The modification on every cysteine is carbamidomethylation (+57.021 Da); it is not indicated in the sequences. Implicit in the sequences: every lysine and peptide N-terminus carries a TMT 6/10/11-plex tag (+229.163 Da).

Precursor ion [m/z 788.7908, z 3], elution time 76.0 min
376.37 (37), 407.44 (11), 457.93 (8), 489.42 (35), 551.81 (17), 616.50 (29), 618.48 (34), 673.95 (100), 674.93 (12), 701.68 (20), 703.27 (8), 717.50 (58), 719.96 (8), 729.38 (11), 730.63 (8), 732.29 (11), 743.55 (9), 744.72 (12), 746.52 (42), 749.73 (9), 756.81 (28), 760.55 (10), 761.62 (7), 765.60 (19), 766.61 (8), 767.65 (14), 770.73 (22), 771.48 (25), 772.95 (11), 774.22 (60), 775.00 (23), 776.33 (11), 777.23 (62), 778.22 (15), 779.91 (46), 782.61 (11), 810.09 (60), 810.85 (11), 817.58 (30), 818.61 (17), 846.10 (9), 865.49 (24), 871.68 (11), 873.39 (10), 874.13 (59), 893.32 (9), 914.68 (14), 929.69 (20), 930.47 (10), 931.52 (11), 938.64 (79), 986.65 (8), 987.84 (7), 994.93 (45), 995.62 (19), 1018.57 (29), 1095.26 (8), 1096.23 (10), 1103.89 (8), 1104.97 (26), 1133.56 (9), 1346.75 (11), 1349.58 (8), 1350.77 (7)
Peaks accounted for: y1 376.37, b3 2+ 407.44, b4 2+ 457.93, y2 489.42, b7 2+ 616.50, y3 618.48, b8 2+ 673.95, b9 2+ 717.50, y4 746.52, b10-H2O 2+ 765.60, b10 2+ 774.22, y12 2+ 776.33, b11 2+ 810.09, y5 817.58, y5 isotope 818.61, b12 2+ 874.13, b4 914.68, b13-H2O 2+ 929.69, y6 931.52, b13 2+ 938.64, b14 2+ 994.93, y7 1018.57, y8 1133.56, b8 1346.75
Candidate sequences:
1. KILTTSEDSNAQEIK | very high
PTMs: only the fixed ones
Calculated mass: 2363.3516 Da
Precursor error: -0.5 ppm
Matched intensity: 59%
Bonds covered: 10 of 14
Source protein: Lipid droplet-associated hydrolase (LDAH, Q9H6V9)
Protein's organism: Homo sapiens
Neutral mass: 2363.351 Da
Residues whose order the peaks leave open: K1-L3, T5-E7

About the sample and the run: Sample from Homo sapiens. The digestion used trypsin. Run on Orbitrap Fusion Lumos, fragmented with CID. The fragment scans are low resolution (about ±0.5 m/z).